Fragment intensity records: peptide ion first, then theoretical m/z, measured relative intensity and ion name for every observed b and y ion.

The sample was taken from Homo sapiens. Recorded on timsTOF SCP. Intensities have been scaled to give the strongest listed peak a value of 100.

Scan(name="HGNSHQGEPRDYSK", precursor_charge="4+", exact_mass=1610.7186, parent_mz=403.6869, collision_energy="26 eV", mz=[951.453, 894.432, 765.389, 718.302, 661.280, 608.789, 608.266, 540.259, 533.221, 512.235, 476.230, 424.176, 396.163, 383.198, 359.654, 331.144, 309.131, 267.114, 234.145], intensity=[23, 5, 63, 60, 45, 67, 62, 35, 87, 34, 59, 45, 69, 82, 100, 70, 69, 44, 39], annotation=["y(8)", "y(7)", "y(6)", "b(7)", "b(6)", "y(10)++", "b(11)++", "y(9)++", "b(5)", "y(4)", "y(8)++", "b(8)++", "b(4)", "y(6)++", "b(7)++", "b(6)++", "b(3)", "b(5)++", "y(2)"])

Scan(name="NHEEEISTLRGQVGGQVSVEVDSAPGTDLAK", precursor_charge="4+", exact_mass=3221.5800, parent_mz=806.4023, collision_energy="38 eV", mz=[1202.590, 1075.527, 1073.547, 1011.006, 974.479, 961.472, 917.956, 868.422, 859.452, 808.412, 804.392, 775.882, 772.420, 747.371, 701.383, 697.837, 651.333, 639.237, 605.297, 537.277, 470.704, 386.714, 381.152], intensity=[27, 82, 47, 57, 31, 31, 53, 61, 14, 44, 80, 67, 55, 87, 71, 95, 27, 35, 56, 100, 13, 86, 68], annotation=["y(12)", "b(20)++", "y(11)", "b(19)++", "y(10)", "b(18)++", "b(17)++", "b(16)++", "y(9)", "y(16)++", "b(15)++", "b(14)++", "y(8)", "b(13)++", "y(7)", "b(12)++", "y(13)++", "b(5)", "b(10)++", "y(11)++", "b(8)++", "y(8)++", "b(3)"])

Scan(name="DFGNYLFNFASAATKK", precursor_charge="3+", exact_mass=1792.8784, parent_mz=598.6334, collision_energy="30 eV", mz=[1084.579, 937.510, 823.467, 766.399, 737.888, 710.314, 680.867, 676.399, 605.362, 599.335, 597.230, 542.793, 518.330, 469.259, 447.293, 376.255, 320.124, 263.103], intensity=[34, 42, 30, 46, 85, 47, 87, 56, 43, 47, 47, 42, 59, 100, 32, 80, 34, 43], annotation=["y(10)", "y(9)", "y(8)", "y(14)++", "y(13)++", "b(6)", "y(12)++", "y(7)", "y(6)", "y(11)++", "b(5)", "y(10)++", "y(5)", "y(9)++", "y(4)", "y(3)", "b(3)", "b(2)"])